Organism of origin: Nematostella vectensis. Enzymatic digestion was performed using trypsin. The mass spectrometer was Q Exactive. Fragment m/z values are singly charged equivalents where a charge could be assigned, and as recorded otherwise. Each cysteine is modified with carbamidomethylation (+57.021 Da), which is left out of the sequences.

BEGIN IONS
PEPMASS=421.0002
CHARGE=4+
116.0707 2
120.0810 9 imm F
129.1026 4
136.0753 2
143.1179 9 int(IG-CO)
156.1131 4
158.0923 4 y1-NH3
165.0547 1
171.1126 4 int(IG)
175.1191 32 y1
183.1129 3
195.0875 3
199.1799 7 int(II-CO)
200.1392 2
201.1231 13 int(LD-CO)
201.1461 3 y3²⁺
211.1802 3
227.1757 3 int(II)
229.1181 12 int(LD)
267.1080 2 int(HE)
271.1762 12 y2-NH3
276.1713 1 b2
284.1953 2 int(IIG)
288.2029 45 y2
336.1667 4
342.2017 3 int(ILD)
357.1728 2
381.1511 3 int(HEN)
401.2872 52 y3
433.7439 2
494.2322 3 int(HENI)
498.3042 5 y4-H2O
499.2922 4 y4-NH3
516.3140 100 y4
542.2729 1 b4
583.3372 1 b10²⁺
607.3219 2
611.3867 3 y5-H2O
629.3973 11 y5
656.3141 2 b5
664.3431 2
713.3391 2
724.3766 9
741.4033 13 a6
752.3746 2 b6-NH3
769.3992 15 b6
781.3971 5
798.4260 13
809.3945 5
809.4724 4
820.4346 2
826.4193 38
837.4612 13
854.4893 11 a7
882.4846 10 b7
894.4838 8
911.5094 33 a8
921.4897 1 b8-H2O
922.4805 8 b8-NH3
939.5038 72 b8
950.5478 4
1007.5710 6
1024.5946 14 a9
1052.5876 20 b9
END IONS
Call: FKHENIIGILDIIR [confident, 98%]
Modifications: none
Chemical formula: C78H129N21O20
Monoisotopic mass: 1679.9723 Da
Precursor error: -0.3 ppm
Protein match: Mitogen-activated protein kinase (NEMVEDRAFT_v1g116697, A7SFQ0)
Protein positions: 74-87
Taxon: Nematostella vectensis
Precursor neutral mass: 1679.972 Da